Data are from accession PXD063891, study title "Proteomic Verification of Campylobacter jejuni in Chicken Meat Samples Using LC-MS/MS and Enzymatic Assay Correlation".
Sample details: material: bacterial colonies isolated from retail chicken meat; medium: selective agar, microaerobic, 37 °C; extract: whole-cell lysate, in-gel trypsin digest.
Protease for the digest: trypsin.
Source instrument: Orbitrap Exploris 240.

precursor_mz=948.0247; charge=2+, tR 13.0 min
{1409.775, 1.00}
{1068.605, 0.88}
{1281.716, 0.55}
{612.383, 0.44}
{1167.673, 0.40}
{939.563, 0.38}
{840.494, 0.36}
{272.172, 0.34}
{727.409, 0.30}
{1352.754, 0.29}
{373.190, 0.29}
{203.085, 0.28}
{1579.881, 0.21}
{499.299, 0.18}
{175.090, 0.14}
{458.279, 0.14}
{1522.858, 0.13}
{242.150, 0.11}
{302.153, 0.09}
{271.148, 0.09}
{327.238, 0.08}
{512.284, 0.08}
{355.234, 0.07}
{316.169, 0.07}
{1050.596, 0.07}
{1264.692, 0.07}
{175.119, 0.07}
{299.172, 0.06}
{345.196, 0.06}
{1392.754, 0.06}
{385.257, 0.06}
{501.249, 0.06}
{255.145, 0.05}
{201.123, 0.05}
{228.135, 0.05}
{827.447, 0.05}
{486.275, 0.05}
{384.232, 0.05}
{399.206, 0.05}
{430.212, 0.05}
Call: MALGLGANVEVIDINIPR (99%)
Mods: none | Calculated monoisotopic mass: 1894.0346 Da | Precursor mass error: +0.1 ppm | Bonds covered: 16 of 17 | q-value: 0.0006 | Order taken from the database: M1-A2
Labelled peaks: 1409.775 [y13]; 1068.605 [y9]; 1281.716 [y11]; 612.383 [y5]; 1167.673 [y10]; 939.563 [y8]; 840.494 [y7]; 272.172 [y2]; 727.409 [y6]; 1352.754 [y12]; 373.190 [b4]; 203.085 [b2]; 1579.881 [y15]; 499.299 [y4]; 175.090 [a2]; 458.279 [a5]; 1522.858 [y14]; 242.150 [internal-ALG]; 355.234 [internal-ALGL]; 316.169 [b3]; 1050.596 [y9-H2O]; 1264.692 [y11-NH3]; 175.119 [y1]; 299.172 [internal-GLGA]; 345.196 [a4]; 1392.754 [y13-NH3]; 385.257 [y3]; 255.145 [y2-NH3]; 228.135 [internal-IN]; 827.447 [b9]; 486.275 [b5]